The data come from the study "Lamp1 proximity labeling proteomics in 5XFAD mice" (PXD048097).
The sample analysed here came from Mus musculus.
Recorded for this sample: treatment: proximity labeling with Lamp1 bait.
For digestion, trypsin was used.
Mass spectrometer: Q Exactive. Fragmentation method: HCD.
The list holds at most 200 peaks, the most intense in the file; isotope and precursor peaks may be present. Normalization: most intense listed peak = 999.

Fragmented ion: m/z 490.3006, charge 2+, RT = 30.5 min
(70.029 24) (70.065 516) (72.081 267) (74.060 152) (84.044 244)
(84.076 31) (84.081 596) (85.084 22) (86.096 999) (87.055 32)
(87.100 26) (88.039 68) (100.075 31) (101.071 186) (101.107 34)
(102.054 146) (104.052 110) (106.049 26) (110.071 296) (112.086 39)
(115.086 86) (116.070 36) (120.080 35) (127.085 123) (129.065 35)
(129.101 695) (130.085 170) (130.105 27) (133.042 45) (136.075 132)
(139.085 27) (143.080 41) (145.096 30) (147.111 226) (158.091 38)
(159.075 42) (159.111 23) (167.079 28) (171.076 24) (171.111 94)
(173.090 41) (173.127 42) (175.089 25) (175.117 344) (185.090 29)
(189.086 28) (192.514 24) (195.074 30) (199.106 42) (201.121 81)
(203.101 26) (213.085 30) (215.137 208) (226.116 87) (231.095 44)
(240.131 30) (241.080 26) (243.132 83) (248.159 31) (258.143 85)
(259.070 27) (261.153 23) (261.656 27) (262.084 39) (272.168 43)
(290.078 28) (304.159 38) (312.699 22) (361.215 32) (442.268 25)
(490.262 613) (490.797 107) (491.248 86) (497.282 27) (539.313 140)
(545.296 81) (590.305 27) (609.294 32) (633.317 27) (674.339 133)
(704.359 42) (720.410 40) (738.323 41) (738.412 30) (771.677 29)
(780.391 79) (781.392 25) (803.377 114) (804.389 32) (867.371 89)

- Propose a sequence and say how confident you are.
  KLGAAPPPTK
Est. probability: 95%

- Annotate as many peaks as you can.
  y(1) at 147.111; y(2) at 248.159; y(4) at 442.268; y(5) at 539.313; y(8) at 738.412; y(1)-H2O at 129.101; y(1)-NH3 at 130.085; y(8)-H2O at 720.410; b(6)-NH3 2+ at 261.153; a(1) at 101.107; AAP internal at 240.131; imm P at 70.065; imm T at 74.060; imm K-NH3 at 84.081; imm L/I at 86.096; imm K-NH3 M+1 at 85.084; imm L/I M+1 at 87.100; y(1)-H2O M+1 at 130.105

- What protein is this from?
  Vacuolar protein sorting-associated protein 18 homolog (Vps18, Q8R307), residues 901 to 910.